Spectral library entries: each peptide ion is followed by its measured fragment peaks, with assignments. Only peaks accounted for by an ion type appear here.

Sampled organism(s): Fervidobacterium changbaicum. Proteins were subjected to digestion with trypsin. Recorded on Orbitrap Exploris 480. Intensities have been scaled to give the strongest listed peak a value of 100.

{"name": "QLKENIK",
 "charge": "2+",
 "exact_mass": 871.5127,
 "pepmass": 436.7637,
 "masses": [129.102, 130.086, 147.113, 214.155, 224.139, 242.150, 244.093, 260.195, 307.679, 316.193, 352.234, 353.220, 354.704, 357.174, 372.188, 372.734, 374.239, 427.758, 428.254, 481.273, 482.263, 485.269, 503.282, 595.321, 596.307, 631.377, 708.403, 726.418, 744.458],
 "heights": [88, 38, 57, 16, 12, 2, 5, 8, 7, 5, 2, 3, 2, 3, 3, 3, 10, 92, 100, 3, 8, 11, 20, 15, 20, 31, 13, 4, 8],
 "annotation": ["y1-H2O", "y1-NH3", "y1", "a2", "b2-H2O", "b2", "internal-EN", "y2", "y5-NH3++", "y5++", "b3-H2O", "b3-NH3", "b6-H2O++", "internal-ENI", "internal-KEN", "y6++", "y3", "prec-H2O++", "prec-NH3++", "b4-H2O", "b4-NH3", "y4-H2O", "y4", "b5-H2O", "b5-NH3", "y5", "b6-H2O", "b6", "y6"]}
Conf.: 95%

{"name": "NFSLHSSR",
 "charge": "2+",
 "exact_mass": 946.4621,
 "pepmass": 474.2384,
 "masses": [120.081, 173.129, 175.118, 201.123, 225.099, 234.123, 243.625, 245.091, 262.118, 262.150, 300.167, 331.140, 334.681, 338.184, 343.682, 349.186, 417.215, 465.728, 486.241, 599.325, 668.348, 686.357, 833.423],
 "heights": [49, 8, 27, 5, 5, 84, 28, 9, 30, 5, 8, 17, 5, 8, 18, 30, 14, 8, 62, 34, 5, 100, 10],
 "annotation": ["immonium F", "internal-SL-CO", "y1", "internal-SL", "internal-HS", "a2", "y4++", "b2-NH3", "b2", "y2", "y5++", "b3-H2O", "y6-H2O++", "internal-SLH", "y6++", "y3", "y7++", "prec-NH3++", "y4", "y5", "y6-H2O", "y6", "y7"]}
Conf.: 99%

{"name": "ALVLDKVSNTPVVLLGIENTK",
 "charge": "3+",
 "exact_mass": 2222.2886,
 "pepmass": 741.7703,
 "masses": [129.102, 147.113, 157.133, 185.129, 248.158, 284.198, 296.197, 362.201, 512.292, 604.326, 643.341, 644.323, 661.351, 757.419, 774.439, 887.514, 986.592, 1023.572, 1041.602, 1182.715],
 "heights": [54, 18, 47, 34, 14, 20, 27, 23, 12, 25, 12, 17, 100, 16, 53, 39, 24, 18, 32, 19],
 "annotation": ["y1-H2O", "y1", "a2", "b2", "y2", "b3", "internal-PVV", "y3", "b10-H2O++", "y5", "y6-H2O", "y6-NH3", "y6", "y7-NH3", "y7", "y8", "y9", "b10-H2O", "b10", "y11"]}
Conf.: 99%